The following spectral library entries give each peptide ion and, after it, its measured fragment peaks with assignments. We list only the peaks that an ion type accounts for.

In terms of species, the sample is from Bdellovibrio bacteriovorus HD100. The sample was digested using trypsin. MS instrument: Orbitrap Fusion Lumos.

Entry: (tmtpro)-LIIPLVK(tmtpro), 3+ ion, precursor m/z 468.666
183.149 21 internal IP-28
211.144 15 internal IP
305.215 7 intact tag
310.211 3 internal PLV
380.767 4 y4^2+
390.304 12 a1
418.298 65 b1
451.320 69 y1
503.388 9 a2
531.382 100 b2
550.387 61 y2
616.473 4 a3
644.465 74 b3
663.472 14 y3
760.524 14 y4
854.605 6 b5
Probability correct: 0.99

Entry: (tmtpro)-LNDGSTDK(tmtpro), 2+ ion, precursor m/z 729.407
305.214 40 intact tag
390.303 27 a1
418.299 64 b1
451.320 91 y1
532.341 21 b2
566.348 17 y2
647.369 97 b3
667.395 30 y3
704.389 17 b4
720.404 26 p-18^2+
720.894 21 p-17^2+
754.428 17 y4
763.424 10 a5
791.420 23 b5
811.447 100 y5
892.471 15 b6
926.475 21 y6
1007.495 63 b7
1022.506 7 y7-18
1040.517 52 y7
Probability correct: 0.99